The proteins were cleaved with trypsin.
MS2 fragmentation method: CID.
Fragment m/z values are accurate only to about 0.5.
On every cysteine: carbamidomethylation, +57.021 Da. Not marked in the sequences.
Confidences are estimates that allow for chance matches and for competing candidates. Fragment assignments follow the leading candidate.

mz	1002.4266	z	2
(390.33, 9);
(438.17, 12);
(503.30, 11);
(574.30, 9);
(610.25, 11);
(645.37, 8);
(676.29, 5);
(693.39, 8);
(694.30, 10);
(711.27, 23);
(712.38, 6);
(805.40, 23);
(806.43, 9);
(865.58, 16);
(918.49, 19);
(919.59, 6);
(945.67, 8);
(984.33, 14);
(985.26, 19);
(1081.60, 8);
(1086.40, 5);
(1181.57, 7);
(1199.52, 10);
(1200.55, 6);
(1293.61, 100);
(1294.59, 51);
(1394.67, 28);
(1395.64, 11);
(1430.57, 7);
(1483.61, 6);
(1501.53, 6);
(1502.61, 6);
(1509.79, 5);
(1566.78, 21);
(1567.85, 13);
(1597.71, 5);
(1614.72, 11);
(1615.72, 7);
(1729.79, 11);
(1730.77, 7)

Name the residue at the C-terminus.
Lysine [K].

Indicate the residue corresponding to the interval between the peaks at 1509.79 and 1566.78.
The difference is 56.99, which corresponds to glycine (G), residue mass 57.02.

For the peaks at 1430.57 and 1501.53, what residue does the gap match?
Measured gap 70.96 versus residue mass 71.04: a match to alanine (A).

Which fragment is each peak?
1293.61 (y11), 1294.59 (y11 M+1), 1394.67 (y12), 711.27 (b6), 805.40 (y7), 1566.78 (y14), 918.49 (y8), 865.58 (y15++), 1567.85 (y14 M+1), 438.17 (b3), 1729.79 (y15), 1395.64 (y12 M+1), 610.25 (b5), 503.30 (y4), 1614.72 (b14), 1199.52 (b10), 694.30 (b6-NH3), 390.33 (y3), 574.30 (y5), 806.43 (y7 M+1), 945.67 (y16++), 645.37 (y6), 693.39 (b6-H2O), 1081.60 (y9), 1181.57 (b10-H2O), 1615.72 (b14 M+1), 1430.57 (b12), 1730.77 (y15 M+1), 919.59 (y8 M+1), 1501.53 (b13), 712.38 (b6 M+1), 1200.55 (b10 M+1), 1502.61 (b13 M+1), 1483.61 (b13-H2O), 1086.40 (b9), 1509.79 (y13), 1597.71 (b14-NH3)

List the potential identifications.
* NCYGDTPDYLCAAIENK: 0.99